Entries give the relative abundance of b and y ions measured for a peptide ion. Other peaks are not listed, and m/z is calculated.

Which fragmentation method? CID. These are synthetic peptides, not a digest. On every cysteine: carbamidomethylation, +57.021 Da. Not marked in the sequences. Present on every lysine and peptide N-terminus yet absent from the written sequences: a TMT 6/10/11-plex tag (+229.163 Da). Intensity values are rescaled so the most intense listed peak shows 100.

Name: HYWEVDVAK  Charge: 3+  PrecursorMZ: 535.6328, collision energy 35
273.694 | 3 y(3)(2+)
358.690 | 13 b(3)(2+)
367.229 | 7 b(1)
376.276 | 42 y(1)
380.742 | 2 y(5)(2+)
423.211 | 88 b(4)(2+)
447.313 | 98 y(2)
472.745 | 45 b(5)(2+)
546.381 | 20 y(3)
579.793 | 100 b(7)(2+)
615.311 | 42 b(8)(2+)
661.408 | 34 y(4)
716.372 | 14 b(3)
760.477 | 5 y(5)
845.414 | 10 b(4)
944.483 | 3 b(5)
1059.510 | 4 b(6)

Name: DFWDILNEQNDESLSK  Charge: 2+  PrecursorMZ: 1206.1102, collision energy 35
345.197 | 20 b(1)
376.276 | 6 y(1)
463.308 | 12 y(2)
492.266 | 8 b(2)
576.392 | 6 y(3)
663.424 | 19 y(4)
678.345 | 9 b(3)
696.844 | 2 y(10)(2+)
792.466 | 43 y(5)
793.372 | 100 b(4)
906.456 | 27 b(5)
907.493 | 20 y(6)
1019.540 | 27 b(6)
1021.536 | 15 y(7)
1034.015 | 1 y(15)(2+)
1133.583 | 20 b(7)
1149.595 | 20 y(8)
1262.625 | 18 b(8)
1278.637 | 16 y(9)
1390.684 | 9 b(9)
1392.680 | 31 y(10)
1504.727 | 6 b(10)
1505.765 | 32 y(11)
1618.849 | 50 y(12)
1619.754 | 55 b(11)
1733.875 | 9 y(13)
1748.797 | 8 b(12)
1835.828 | 2 b(13)
1919.955 | 6 y(14)
1948.913 | 3 b(14)

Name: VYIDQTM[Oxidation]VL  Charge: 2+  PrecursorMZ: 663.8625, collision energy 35
231.170 | 21 y(2)
378.206 | 7 y(3)
479.253 | 14 y(4)
492.302 | 14 b(2)
605.386 | 50 b(3)
607.312 | 29 y(5)
720.413 | 7 b(4)
722.339 | 36 y(6)
848.472 | 29 b(5)
949.519 | 21 b(6)
998.486 | 7 y(8)
1096.555 | 100 b(7)

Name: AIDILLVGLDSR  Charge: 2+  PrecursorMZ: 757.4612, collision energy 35
262.151 | 46 y(2)
301.207 | 17 b(1)
377.178 | 2 y(3)
414.291 | 12 b(2)
490.262 | 1 y(4)
529.318 | 100 b(3)
547.283 | 12 y(5)
642.402 | 49 b(4)
646.352 | 14 y(6)
868.570 | 51 b(6)
872.520 | 20 y(8)
967.639 | 43 b(7)
985.604 | 77 y(9)
1024.660 | 15 b(8)
1100.631 | 21 y(10)
1137.745 | 7 b(9)
1213.715 | 18 y(11)
1252.771 | 56 b(10)
1339.803 | 5 b(11)

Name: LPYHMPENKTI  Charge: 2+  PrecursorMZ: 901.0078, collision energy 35
343.254 | 26 b(1)
440.307 | 1 b(2)
531.297 | 1 y(7)(2+)
590.407 | 4 y(3)
599.826 | 7 y(8)(2+)
603.370 | 7 b(3)
681.358 | 2 y(9)(2+)
704.450 | 12 y(4)
729.884 | 31 y(10)(2+)
740.429 | 25 b(4)
784.937 | 11 b(9)(2+)
833.493 | 3 y(5)
835.460 | 20 b(10)(2+)
871.470 | 35 b(5)
930.546 | 100 y(6)
1061.586 | 33 y(7)
1097.565 | 7 b(7)
1198.645 | 14 y(8)
1211.608 | 2 b(8)
1361.708 | 2 y(9)
1458.761 | 61 y(10)

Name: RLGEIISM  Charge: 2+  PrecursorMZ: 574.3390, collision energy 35
237.090 | 22 y(2)
343.213 | 45 b(4)(2+)
350.174 | 3 y(3)
386.271 | 21 b(1)
399.755 | 51 b(5)(2+)
456.297 | 87 b(6)(2+)
463.258 | 2 y(4)
499.355 | 3 b(2)
499.813 | 100 b(7)(2+)
556.377 | 10 b(3)
685.419 | 14 b(4)
762.407 | 1 y(7)
798.503 | 33 b(5)
911.588 | 38 b(6)
998.620 | 7 b(7)

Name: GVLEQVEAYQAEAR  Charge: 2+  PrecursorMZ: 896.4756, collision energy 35
287.192 | 29 b(1)
386.260 | 57 b(2)
446.236 | 14 y(4)
499.344 | 43 b(3)
628.387 | 86 b(4)
737.358 | 29 y(6)
756.445 | 100 b(5)
808.395 | 100 y(7)
855.514 | 86 b(6)
937.437 | 71 y(8)
984.556 | 86 b(7)
1036.506 | 57 y(9)
1055.593 | 71 b(8)
1164.564 | 71 y(10)
1218.657 | 43 b(9)
1293.607 | 57 y(11)
1346.715 | 29 b(10)
1406.691 | 57 y(12)
1417.752 | 29 b(11)
1546.795 | 57 b(12)
1617.832 | 29 b(13)